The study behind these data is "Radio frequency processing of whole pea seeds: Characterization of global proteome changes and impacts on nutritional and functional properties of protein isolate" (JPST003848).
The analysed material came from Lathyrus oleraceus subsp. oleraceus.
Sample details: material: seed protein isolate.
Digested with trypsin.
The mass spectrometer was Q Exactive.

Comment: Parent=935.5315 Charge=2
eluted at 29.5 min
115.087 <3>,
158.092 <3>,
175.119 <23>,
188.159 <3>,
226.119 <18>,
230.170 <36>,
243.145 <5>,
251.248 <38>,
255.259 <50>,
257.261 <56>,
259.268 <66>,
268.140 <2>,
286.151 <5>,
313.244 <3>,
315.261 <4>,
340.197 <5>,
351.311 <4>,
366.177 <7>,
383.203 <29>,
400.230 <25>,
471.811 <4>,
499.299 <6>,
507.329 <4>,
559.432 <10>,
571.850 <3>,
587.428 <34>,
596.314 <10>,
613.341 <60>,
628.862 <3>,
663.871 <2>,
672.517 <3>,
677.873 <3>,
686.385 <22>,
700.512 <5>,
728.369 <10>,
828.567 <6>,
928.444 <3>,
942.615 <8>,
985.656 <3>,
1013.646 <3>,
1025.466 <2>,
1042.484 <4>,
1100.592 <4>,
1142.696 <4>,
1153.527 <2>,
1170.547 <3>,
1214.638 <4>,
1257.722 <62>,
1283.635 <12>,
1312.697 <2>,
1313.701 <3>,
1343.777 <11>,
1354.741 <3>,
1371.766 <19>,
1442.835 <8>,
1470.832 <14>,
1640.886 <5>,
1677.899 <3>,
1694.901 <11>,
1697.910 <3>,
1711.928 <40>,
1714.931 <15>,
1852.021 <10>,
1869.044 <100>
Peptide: [+229.1629]-K[+229.1629]IQNAEDNVPQR
Match confidence: near certain
Also possible: none close
Chemical formula: C74[13C]8H138N22[15N]2O25
Theoretical neutral mass: 1869.0474 Da
Bond coverage: 10 of 11
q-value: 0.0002
Protein's organism: Pisum sativum
Observed mass: 1869.048 Da
Order taken from the database: P10-Q11
Peak assignments: 158.092: y1-NH3; 175.119: y1; 226.119: internal-PQ; 230.170: intact tag; 286.151: y2-NH3; 383.203: y3-NH3; 400.230: y3; 499.299: y4; 559.432: a1; 571.850: b6++; 587.428: b1; 596.314: y5-NH3; 613.341: y5; 672.517: a2; 677.873: b8-NH3++; 686.385: b8++; 700.512: b2; 728.369: y6; 828.567: b3; 928.444: y8; 942.615: b4; 985.656: a5; 1013.646: b5; 1025.466: y9-NH3; 1042.484: y9; 1142.696: b6; 1153.527: y10-NH3; 1170.547: y10; 1257.722: b7; 1283.635: y11; 1343.777: a8; 1354.741: b8-NH3; 1371.766: b8; 1442.835: a9; 1470.832: b9